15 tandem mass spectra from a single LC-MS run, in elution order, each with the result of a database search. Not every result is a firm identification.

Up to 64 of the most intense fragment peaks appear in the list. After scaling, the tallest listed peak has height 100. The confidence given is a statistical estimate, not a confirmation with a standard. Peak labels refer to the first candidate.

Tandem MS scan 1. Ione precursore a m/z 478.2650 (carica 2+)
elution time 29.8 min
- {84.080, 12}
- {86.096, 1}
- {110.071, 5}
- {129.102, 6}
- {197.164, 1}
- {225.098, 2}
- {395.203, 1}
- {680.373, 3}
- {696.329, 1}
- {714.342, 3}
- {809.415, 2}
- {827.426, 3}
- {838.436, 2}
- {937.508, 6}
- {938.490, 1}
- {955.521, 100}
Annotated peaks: {"680.373": "b7", "838.436": "b9", "395.203": "y4-H2O", "955.521": "parent", "86.096": "Imm-L/I", "110.071": "Imm-H"}
Peptide: SAIAISHTGV
Assignment confidence: 50%

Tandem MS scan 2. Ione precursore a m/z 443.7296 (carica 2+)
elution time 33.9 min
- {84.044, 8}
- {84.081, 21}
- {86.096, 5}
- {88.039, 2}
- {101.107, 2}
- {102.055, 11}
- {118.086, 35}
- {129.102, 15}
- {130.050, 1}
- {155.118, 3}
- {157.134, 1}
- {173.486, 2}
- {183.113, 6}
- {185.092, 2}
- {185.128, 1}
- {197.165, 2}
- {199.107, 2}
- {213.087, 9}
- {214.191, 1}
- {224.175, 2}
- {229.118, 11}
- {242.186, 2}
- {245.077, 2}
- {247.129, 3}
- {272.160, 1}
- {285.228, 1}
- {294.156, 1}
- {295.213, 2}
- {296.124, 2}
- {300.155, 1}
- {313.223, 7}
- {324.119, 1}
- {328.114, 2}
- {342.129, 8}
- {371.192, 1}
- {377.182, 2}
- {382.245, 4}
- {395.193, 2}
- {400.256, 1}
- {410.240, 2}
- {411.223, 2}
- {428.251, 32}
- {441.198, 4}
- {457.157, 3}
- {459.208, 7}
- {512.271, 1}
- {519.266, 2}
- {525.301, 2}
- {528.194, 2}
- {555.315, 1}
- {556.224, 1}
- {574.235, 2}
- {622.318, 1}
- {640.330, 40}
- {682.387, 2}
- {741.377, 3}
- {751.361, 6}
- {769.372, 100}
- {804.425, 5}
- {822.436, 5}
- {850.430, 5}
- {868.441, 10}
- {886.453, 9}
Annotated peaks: {"118.086": "y1", "247.129": "y2", "459.208": "y4", "574.235": "y5", "242.186": "b2", "313.223": "b3", "428.251": "b4", "525.301": "b5", "640.330": "b6", "769.372": "b7", "229.118": "y2-H2O", "441.198": "y4-H2O", "556.224": "y5-H2O", "224.175": "b2-H2O", "295.213": "b3-H2O", "410.240": "b4-H2O", "411.223": "b4-NH3", "622.318": "b6-H2O", "751.361": "b7-H2O", "101.107": "a1", "214.191": "a2", "285.228": "a3", "400.256": "a4", "741.377": "a7", "886.453": "parent", "157.134": "int LA-CO", "185.092": "int DP-CO", "185.128": "int LA", "213.087": "int DP", "245.077": "int DE", "300.155": "int LAD", "324.119": "int PDE-H2O", "328.114": "int DPD", "342.129": "int PDE", "457.157": "int DPDE", "84.044": "Imm-E-H2O", "84.081": "Imm-K-NH3", "86.096": "Imm-L/I", "88.039": "Imm-D", "102.055": "Imm-E"}
Peptide: KLADPDEV
Assignment confidence: 95%

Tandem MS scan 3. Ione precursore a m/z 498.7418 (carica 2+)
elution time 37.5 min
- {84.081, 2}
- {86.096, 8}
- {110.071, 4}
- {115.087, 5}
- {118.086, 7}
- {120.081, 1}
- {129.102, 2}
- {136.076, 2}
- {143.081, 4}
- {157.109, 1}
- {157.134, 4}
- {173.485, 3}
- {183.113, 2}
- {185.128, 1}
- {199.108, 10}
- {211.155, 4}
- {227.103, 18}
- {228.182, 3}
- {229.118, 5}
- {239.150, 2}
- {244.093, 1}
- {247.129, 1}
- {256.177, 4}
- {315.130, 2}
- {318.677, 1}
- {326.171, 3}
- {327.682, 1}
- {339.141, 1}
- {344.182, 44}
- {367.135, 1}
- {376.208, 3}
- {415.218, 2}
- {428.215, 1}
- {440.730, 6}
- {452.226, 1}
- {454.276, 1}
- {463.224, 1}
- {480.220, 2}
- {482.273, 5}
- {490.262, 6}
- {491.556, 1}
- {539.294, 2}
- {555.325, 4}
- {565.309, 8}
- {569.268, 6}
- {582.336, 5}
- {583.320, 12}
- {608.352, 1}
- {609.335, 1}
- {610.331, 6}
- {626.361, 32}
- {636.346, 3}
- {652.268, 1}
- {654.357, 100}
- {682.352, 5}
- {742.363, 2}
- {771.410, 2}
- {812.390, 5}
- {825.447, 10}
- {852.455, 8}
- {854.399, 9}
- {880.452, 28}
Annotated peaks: {"569.268": "y6", "682.352": "y7", "854.399": "y9", "463.224": "y10²⁺", "143.081": "b2", "315.130": "b4", "428.215": "b5", "185.128": "y2-H2O", "115.087": "a2", "86.096": "Imm-L/I", "110.071": "Imm-H"}
Peptide: AAGDLGGDHLA
Assignment confidence: 80%
Probably co-isolated: RVPETAPEV, 2+, precursor 499.27. Ions: y1 118.086, y2 247.129, b2 256.177, y3 344.182, y4 415.218, b4 482.273, b5 583.320, b6 654.357, y7 742.363, b8 880.452

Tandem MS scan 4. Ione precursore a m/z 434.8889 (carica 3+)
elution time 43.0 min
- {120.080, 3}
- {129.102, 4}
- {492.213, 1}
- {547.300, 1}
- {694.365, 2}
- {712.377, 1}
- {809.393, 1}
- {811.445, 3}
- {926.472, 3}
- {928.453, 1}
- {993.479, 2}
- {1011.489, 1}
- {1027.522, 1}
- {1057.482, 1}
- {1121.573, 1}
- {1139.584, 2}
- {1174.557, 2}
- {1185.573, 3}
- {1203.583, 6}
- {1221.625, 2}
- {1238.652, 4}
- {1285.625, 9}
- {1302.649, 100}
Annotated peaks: {"811.445": "y6", "926.472": "y7", "1027.522": "y8", "1174.557": "y9", "492.213": "b4", "1057.482": "b8", "1185.573": "b9", "993.479": "b8-CH4SO", "1121.573": "b9-CH4SO", "1302.649": "parent", "120.080": "Imm-F"}
Peptide: KM[Oxidation]TDFDRFKV
Assignment confidence: 90%

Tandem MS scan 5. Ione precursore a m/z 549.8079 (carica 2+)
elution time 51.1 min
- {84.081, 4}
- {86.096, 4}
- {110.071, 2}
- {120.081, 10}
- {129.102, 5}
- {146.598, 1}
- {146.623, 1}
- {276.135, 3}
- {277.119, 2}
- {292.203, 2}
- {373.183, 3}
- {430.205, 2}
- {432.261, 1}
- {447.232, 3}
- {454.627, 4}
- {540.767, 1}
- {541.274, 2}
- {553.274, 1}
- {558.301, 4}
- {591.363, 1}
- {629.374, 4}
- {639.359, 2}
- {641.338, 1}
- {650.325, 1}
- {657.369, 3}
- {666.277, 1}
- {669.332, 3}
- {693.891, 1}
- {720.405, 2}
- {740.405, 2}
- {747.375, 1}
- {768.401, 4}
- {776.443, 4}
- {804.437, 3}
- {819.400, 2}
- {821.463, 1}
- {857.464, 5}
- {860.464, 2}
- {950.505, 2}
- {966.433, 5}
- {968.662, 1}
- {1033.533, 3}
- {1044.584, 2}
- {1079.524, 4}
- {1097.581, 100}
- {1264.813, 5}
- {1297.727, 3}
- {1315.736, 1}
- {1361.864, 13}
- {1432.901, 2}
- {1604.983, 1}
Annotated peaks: none made
Peptide: unassigned
Some peaks fit a peptide that may have been co-isolated: RTDGKVFQF, 2+, precursor 549.29. Ions: b3 373.183, b4 430.205, b5 558.301, b6 657.369, b7 804.437

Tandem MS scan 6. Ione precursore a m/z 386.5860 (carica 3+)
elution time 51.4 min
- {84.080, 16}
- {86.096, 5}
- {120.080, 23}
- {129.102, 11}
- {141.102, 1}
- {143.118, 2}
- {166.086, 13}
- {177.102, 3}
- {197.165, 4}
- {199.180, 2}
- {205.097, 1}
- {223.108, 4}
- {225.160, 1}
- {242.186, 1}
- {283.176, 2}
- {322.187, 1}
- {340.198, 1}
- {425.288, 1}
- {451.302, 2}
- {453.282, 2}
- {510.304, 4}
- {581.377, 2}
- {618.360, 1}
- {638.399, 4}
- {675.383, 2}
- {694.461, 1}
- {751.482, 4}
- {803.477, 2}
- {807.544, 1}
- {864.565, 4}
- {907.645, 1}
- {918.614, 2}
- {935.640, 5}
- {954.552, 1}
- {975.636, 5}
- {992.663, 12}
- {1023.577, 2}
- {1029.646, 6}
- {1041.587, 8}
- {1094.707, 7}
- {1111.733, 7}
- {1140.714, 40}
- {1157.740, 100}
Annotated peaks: {"166.086": "y1", "223.108": "y2", "618.360": "y6", "675.383": "y7", "803.477": "y8", "1029.646": "y10", "242.186": "b2", "935.640": "b9", "992.663": "b10", "205.097": "y2-H2O", "225.160": "b2-NH3", "918.614": "b9-NH3", "975.636": "b10-NH3", "907.645": "a9", "1157.740": "parent", "283.176": "int KGP", "340.198": "int GPKG", "453.282": "int PKGLG", "84.080": "Imm-K-NH3", "86.096": "Imm-L/I", "120.080": "Imm-F"}
Peptide: KLIKGPKGLGF
Assignment confidence: 99%

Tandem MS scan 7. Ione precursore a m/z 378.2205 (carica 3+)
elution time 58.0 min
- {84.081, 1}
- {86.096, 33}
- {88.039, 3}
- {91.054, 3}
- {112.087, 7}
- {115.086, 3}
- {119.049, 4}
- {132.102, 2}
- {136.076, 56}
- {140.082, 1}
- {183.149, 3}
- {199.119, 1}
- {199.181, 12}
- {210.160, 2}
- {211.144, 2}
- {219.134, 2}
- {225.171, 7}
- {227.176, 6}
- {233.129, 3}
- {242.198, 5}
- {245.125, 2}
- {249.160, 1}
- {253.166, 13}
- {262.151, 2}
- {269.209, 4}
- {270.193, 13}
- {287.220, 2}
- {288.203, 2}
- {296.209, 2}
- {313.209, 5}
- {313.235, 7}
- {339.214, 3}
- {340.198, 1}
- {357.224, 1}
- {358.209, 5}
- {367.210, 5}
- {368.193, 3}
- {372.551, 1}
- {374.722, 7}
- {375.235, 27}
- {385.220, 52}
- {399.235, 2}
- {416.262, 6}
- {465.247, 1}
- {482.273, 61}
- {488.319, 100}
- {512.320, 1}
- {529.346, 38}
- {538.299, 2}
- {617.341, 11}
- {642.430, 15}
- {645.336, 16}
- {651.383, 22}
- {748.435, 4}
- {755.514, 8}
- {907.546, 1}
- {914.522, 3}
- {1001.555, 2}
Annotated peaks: {"132.102": "y1", "219.134": "y2", "375.235": "y3", "488.319": "y4", "651.383": "y5", "748.435": "y6", "374.722": "y6²⁺", "270.193": "b2", "385.220": "b3", "482.273": "b4", "645.336": "b5", "914.522": "b7", "1001.555": "b8", "358.209": "y3-NH3", "253.166": "b2-NH3", "367.210": "b3-H2O", "368.193": "b3-NH3", "465.247": "b4-NH3", "233.129": "b4-NH3²⁺", "242.198": "a2", "357.224": "a3", "617.341": "a5", "86.096": "Imm-L/I", "88.039": "Imm-D", "112.087": "Imm-R-NH3", "136.076": "Imm-Y"}
Peptide: RLDPYLRSL
Assignment confidence: 99%

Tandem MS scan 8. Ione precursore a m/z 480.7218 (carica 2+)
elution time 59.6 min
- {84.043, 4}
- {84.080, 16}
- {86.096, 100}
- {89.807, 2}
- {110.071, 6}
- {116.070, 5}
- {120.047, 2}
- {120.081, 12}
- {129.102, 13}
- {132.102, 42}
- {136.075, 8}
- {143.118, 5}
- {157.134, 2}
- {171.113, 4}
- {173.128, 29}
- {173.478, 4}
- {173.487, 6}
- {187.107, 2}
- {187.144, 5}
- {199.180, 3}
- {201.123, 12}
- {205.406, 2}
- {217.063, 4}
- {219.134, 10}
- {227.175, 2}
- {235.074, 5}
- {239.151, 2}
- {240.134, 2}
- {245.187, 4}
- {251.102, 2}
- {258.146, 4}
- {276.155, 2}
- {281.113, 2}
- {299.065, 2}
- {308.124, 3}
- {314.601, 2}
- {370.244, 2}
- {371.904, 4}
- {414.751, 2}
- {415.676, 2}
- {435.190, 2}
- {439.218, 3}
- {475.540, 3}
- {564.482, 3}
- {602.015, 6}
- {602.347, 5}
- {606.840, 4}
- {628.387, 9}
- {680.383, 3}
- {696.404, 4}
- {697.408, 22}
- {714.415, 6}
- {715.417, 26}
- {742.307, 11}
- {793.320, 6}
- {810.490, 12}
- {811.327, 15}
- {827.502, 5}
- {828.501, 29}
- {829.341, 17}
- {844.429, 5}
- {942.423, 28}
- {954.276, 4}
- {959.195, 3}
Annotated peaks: {"132.102": "y1", "219.134": "y2", "276.155": "y3", "439.218": "y4", "201.123": "b2", "435.190": "b4", "742.307": "b7", "829.341": "b8", "258.146": "y3-H2O", "811.327": "b8-H2O", "173.128": "a2", "217.063": "int M[Oxidation]S-H2O", "235.074": "int M[Oxidation]S", "251.102": "int SY", "308.124": "int SYG", "86.096": "Imm-L/I", "136.075": "Imm-Y"}
Peptide: SLM[Oxidation]SSYGSL
Assignment confidence: 95%

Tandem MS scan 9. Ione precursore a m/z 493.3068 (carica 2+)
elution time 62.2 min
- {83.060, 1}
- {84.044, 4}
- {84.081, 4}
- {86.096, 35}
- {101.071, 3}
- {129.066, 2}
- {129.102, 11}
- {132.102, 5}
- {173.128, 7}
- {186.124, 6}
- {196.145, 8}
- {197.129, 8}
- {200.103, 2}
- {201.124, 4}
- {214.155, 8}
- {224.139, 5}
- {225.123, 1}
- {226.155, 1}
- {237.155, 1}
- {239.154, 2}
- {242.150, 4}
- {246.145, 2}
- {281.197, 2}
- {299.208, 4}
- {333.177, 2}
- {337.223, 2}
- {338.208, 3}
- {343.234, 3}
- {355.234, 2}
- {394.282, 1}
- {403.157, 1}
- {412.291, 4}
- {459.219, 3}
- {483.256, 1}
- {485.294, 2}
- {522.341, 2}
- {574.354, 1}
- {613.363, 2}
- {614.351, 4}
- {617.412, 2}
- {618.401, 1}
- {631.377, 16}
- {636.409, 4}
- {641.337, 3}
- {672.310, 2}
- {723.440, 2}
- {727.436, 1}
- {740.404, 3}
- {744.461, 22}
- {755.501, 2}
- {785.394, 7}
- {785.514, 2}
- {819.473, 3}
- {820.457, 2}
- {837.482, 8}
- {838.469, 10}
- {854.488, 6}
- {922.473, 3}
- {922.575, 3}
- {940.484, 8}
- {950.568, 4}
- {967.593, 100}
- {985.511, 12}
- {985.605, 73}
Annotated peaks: {"132.102": "y1", "246.145": "y2", "333.177": "y3", "574.354": "y5", "631.377": "y6", "744.461": "y7", "242.150": "b2", "355.234": "b3", "613.363": "y6-H2O", "614.351": "y6-NH3", "727.436": "y7-NH3", "224.139": "b2-H2O", "225.123": "b2-NH3", "337.223": "b3-H2O", "338.208": "b3-NH3", "522.341": "b5-H2O", "636.409": "b6-NH3", "723.440": "b7-NH3", "837.482": "b8-NH3", "101.071": "a1", "214.155": "a2", "985.605": "parent", "299.208": "int LGK", "412.291": "int LLGK", "84.044": "Imm-Q-NH3", "84.081": "Imm-K-NH3", "86.096": "Imm-L/I"}
Peptide: QLLGKISNI
Assignment confidence: 99%

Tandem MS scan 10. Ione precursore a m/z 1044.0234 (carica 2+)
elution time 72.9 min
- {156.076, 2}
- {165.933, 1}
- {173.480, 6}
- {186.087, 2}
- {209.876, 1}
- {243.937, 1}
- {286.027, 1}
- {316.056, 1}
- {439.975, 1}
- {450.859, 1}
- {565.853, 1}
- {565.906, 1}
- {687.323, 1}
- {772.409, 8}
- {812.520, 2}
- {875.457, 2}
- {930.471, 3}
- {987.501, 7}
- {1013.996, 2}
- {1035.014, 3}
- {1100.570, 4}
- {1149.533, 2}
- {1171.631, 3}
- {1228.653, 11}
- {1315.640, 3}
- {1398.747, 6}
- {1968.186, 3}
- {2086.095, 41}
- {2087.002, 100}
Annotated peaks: {"772.409": "y7", "930.471": "y9", "987.501": "y10", "1100.570": "y11", "1171.631": "y12", "1228.653": "y13", "1398.747": "y15", "186.087": "b2", "1315.640": "b15", "1035.014": "parent-H2O²⁺"}
Peptide: GQAATMEGIGAIGGTPPAFNRA
Assignment confidence: 90%

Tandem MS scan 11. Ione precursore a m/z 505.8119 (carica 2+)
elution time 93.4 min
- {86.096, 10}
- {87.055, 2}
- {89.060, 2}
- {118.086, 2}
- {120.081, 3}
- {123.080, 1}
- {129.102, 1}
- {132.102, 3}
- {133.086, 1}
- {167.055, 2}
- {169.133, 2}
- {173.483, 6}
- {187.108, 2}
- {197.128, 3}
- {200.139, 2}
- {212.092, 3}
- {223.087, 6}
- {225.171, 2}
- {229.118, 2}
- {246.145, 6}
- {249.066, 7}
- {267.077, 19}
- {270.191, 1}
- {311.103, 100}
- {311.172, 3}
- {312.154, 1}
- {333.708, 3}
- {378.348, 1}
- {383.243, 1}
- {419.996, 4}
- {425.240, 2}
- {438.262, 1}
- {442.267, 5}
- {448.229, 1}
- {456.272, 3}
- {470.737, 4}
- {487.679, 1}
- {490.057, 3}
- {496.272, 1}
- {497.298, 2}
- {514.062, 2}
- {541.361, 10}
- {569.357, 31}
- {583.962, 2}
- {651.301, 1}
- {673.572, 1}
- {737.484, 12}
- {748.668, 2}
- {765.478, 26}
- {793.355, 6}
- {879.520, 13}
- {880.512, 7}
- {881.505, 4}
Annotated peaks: {"132.102": "y1", "246.145": "y2", "442.267": "y4", "270.191": "b2", "456.272": "b3", "569.357": "b4", "333.708": "b5²⁺", "765.478": "b6", "383.243": "b6²⁺", "879.520": "b7", "229.118": "y2-NH3", "425.240": "y4-NH3", "438.262": "b3-H2O", "541.361": "a4", "737.484": "a6", "497.298": "parent-NH3²⁺", "311.172": "int PVN", "86.096": "Imm-L/I", "87.055": "Imm-N"}
Peptide: RLWLPVNL
Assignment confidence: 95%

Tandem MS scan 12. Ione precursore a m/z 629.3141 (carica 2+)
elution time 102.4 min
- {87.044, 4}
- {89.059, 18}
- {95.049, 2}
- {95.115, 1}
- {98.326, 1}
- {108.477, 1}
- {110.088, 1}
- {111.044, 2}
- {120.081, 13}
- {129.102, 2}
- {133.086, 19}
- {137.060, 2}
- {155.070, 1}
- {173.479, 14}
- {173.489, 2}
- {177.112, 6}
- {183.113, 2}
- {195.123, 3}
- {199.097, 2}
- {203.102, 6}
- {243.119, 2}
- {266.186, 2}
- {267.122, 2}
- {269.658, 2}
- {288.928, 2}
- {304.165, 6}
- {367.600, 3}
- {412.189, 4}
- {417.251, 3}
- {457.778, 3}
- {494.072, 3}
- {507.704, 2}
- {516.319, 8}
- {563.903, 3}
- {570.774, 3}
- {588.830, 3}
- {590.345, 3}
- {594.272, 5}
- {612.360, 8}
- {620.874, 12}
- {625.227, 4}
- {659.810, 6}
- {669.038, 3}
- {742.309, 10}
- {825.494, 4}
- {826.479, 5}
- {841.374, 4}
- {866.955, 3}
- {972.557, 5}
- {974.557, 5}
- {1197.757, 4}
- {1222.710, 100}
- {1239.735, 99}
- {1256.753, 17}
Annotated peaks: {"412.189": "y3", "742.309": "y6", "841.374": "y7", "304.165": "b3", "417.251": "b4", "516.319": "b5", "129.102": "a2", "120.081": "Imm-F"}
Peptide: GVFLVDSQFM[Oxidation]V
Assignment confidence: 80%

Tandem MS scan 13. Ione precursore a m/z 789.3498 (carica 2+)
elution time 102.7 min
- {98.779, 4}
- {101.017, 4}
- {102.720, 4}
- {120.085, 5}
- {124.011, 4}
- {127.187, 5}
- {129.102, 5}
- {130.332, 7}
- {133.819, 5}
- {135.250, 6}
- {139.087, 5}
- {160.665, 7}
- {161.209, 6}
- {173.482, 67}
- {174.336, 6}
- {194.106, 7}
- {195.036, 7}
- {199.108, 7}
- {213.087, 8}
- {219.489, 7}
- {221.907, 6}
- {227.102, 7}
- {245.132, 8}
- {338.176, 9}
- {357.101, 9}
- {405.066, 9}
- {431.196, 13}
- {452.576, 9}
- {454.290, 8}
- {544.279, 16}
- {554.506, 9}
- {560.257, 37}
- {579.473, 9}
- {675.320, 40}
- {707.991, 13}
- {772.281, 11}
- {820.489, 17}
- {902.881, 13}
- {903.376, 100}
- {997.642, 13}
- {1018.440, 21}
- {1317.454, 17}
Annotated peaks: {"560.257": "y5", "903.376": "y8", "245.132": "b2", "431.196": "b4", "544.279": "b5", "675.320": "b6", "1018.440": "b9", "199.108": "int PE-CO", "213.087": "int PD", "227.102": "int PE"}
Peptide: LMADIMPDMPESDL
Assignment confidence: 90%

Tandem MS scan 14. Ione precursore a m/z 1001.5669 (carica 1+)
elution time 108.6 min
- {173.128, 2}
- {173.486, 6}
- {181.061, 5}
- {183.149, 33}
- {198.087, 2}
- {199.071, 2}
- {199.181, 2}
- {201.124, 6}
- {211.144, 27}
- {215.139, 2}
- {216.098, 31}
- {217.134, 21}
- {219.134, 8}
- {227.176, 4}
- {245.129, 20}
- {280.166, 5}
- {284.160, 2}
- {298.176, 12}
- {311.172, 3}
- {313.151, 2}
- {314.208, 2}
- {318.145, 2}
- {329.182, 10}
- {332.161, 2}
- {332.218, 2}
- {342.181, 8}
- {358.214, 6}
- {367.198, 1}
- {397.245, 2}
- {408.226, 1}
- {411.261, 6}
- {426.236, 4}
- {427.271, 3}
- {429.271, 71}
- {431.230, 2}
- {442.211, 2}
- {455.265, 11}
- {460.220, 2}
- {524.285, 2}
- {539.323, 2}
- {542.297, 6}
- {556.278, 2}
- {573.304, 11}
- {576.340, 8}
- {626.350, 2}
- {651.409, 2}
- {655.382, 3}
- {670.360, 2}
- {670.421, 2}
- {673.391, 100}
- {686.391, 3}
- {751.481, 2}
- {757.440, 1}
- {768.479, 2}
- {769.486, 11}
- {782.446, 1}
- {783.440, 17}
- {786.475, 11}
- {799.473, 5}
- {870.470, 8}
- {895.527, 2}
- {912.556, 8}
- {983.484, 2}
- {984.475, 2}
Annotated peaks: {"219.134": "y2", "332.218": "y3", "429.271": "y4", "576.340": "y5", "673.391": "y6", "786.475": "y7", "216.098": "b2", "329.182": "b3", "426.236": "b4", "573.304": "b5", "670.360": "b6", "783.440": "b7", "870.470": "b8", "201.124": "y2-H2O", "314.208": "y3-H2O", "411.261": "y4-H2O", "655.382": "y6-H2O", "408.226": "b4-H2O", "556.278": "b5-NH3", "183.149": "int IP-CO", "211.144": "int IP", "217.134": "int PF-CO", "245.129": "int PF", "280.166": "int PLS-H2O", "298.176": "int PLS", "342.181": "int PFP", "358.214": "int IPF", "455.265": "int IPFP", "542.297": "int PFPLS"}
Peptide: SQIPFPLSL
Assignment confidence: 99%

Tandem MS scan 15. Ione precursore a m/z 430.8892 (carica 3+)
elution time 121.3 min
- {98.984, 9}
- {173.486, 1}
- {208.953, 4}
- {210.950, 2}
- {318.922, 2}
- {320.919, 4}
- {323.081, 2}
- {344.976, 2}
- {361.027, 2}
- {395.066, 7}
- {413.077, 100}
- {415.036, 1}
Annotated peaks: none made
Peptide: unassigned

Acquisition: This sample is of Homo sapiens origin. Conditions of this sample: run type: fraction series; strain: SK-N-MC expressing HLA-A*02:01; material: cells; health: Ewing sarcoma; treatment: untreated; extract: HLA class I peptides (bb7.2 immunoprecipitation); fraction: 2. A protease was not used on the sample before the peptides were measured. Instrument of acquisition: Orbitrap Fusion.